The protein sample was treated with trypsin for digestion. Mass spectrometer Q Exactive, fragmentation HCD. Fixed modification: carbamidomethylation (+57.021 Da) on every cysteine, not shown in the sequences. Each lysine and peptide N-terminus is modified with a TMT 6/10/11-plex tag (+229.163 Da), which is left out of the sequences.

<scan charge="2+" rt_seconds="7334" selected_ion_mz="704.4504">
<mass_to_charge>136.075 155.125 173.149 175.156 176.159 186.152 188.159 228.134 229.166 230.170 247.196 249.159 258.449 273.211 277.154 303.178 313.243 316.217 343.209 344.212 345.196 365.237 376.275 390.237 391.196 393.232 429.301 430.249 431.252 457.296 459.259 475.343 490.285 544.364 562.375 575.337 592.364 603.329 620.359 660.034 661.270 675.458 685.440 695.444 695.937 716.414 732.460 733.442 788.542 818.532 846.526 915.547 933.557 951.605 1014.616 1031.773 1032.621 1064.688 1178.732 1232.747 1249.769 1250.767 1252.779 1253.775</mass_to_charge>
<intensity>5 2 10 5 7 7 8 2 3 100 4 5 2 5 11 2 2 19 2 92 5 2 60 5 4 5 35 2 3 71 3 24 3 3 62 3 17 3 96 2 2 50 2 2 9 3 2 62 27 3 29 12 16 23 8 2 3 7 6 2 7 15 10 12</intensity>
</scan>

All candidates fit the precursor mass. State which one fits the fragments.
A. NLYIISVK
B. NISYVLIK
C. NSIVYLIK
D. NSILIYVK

Answer: A (NLYIISVK).

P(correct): 0.99
Marked peaks: 136.075 immonium Y, 230.170 whole tag, 249.159 internal LY-CO, 277.154 internal LY, 316.217 a1, 344.212 b1, 376.275 y1, 390.237 internal LYI, 429.301 a2, 457.296 b2, 475.343 y2, 544.364 y3-H2O, 562.375 y3, 592.364 a3, 603.329 b3-NH3, 620.359 b3, 675.458 y4, 695.444 prec-H2O++, 695.937 prec-NH3++, 716.414 b4-NH3, 733.442 b4, 788.542 y5, 818.532 a5, 846.526 b5, 915.547 b6-H2O, 933.557 b6, 951.605 y6, 1014.616 b7-H2O, 1032.621 b7, 1064.688 y7